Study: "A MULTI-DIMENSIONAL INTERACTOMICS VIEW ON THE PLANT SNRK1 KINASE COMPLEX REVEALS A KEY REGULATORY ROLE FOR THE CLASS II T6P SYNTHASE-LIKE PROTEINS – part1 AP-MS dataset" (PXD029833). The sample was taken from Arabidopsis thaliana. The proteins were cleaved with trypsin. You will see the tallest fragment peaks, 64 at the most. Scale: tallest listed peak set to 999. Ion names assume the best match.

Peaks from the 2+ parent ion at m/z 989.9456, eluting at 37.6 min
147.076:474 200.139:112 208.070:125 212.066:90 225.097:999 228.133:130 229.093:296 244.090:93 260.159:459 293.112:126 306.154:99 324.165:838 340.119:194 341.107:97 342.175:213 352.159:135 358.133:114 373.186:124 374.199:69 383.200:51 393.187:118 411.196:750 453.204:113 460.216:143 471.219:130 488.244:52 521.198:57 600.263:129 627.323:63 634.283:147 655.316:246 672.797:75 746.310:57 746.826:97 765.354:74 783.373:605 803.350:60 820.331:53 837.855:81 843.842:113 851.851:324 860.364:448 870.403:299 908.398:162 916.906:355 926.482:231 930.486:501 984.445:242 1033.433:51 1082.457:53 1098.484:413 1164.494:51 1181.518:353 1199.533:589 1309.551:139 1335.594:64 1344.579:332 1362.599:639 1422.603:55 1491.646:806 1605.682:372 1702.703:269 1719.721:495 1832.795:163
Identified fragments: [(147.076, "y1 +Q"), (260.159, "y2 +L"), (374.199, "y3 +N"), (488.244, "y4 +N"), (225.097, "b2 +SH"), (324.165, "b3 +V"), (411.196, "b4 +S"), (655.316, "b6 +PF"), (783.373, "b7 +Q"), (870.403, "b8 +S"), (984.445, "b9 +N"), (1098.484, "b10 +N"), (1199.533, "b11 +T"), (1362.599, "b12 +Y"), (1491.646, "b13 +E"), (1605.682, "b14 +N"), (803.350, "b14^2"), (1719.721, "b15 +N"), (860.364, "b15^2"), (1832.795, "b16 +L"), (916.906, "b16^2"), (471.219, "y4-17"), (600.263, "y5-17"), (306.154, "b3-18"), (393.187, "b4-18"), (1181.518, "b11-18"), (1344.579, "b12-18"), (672.797, "b12-18^2"), (1702.703, "b15-17"), (851.851, "b15-17^2"), (908.398, "b16-17^2"), (383.200, "a4"), (627.323, "a6"), (200.139, "NL-28 internal"), (228.133, "NL internal"), (229.093, "NN internal"), (244.090, "EN internal"), (293.112, "YE internal"), (342.175, "NNL internal"), (358.133, "ENN internal"), (373.186, "PFQ internal"), (460.216, "SPFQ internal"), (521.198, "YENN internal")]
Interpretation: SHVSPFQSNNTYENNLQ
Conf.: almost certain, 99%
Competing matches: nothing close
Formula: C84H123N25O31
Error: -2.5 ppm
Share of listed intensity explained: 84%
Bonds covered: 14 of 16
Specificity: one end was not made by the enzyme
Residues the ladder does not order: S1-H2, P5-F6